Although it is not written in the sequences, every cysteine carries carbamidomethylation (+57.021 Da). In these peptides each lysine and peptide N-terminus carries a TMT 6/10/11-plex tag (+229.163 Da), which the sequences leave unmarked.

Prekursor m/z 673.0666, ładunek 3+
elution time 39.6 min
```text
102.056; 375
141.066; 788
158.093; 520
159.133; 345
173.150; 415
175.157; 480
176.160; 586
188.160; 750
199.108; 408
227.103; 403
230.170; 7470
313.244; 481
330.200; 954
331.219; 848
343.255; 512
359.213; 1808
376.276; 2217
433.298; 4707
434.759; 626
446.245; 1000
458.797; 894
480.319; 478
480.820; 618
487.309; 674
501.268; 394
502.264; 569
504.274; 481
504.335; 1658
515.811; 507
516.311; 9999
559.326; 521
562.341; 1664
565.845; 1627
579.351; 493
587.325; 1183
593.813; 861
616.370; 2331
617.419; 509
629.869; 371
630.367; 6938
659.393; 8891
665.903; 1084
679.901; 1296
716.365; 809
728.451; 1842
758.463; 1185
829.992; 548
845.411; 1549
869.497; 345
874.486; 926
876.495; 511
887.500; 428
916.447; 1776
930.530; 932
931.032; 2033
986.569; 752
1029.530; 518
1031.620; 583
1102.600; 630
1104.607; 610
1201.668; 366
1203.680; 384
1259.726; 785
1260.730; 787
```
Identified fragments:
- y1+, 376.276
- y2+, 433.298
- y3+, 562.341
- y4+, 659.393
- y4++, 330.200
- y5+, 758.463
- y6+, 887.500
- y7+, 986.569
- y11++, 829.992
- b1+, 359.213
- b2+, 446.245
- b3+, 559.326
- b4++, 458.797
- b5+, 1031.620
- b5++, 516.311
- b6++, 565.845
- b7+, 1259.726
- b7++, 630.367
- b8++, 679.901
- y6-H2O+, 869.497
- a1+, 331.219
- internal PE-CO, 199.108
- internal PE, 227.103
- immonium E, 102.056
- intact tag, 230.170
- b7+ iso1, 1260.730
Plausible peptides:
1. ESLKDVEVPEGK, 99%
Mods: only the fixed ones
Theoretical neutral mass: 2016.1712 Da
Error: +3.4 ppm
Explained intensity: 65%
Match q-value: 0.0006
Organism: Mus musculus
Order not shown by the fragments: none

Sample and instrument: The sample was prepared from Mus musculus. Experimental condition: strain: C57BL/6 background; material: tibialis anterior muscle; health: mixed: healthy and Duchenne muscular dystrophy models; time: 16 weeks of age; multiplexed genotypes: wild type, mdx, mdx52 (3 mice each); fraction: IEF fraction 46. Protein cleavage by trypsin. Acquisition: HCD on Q Exactive.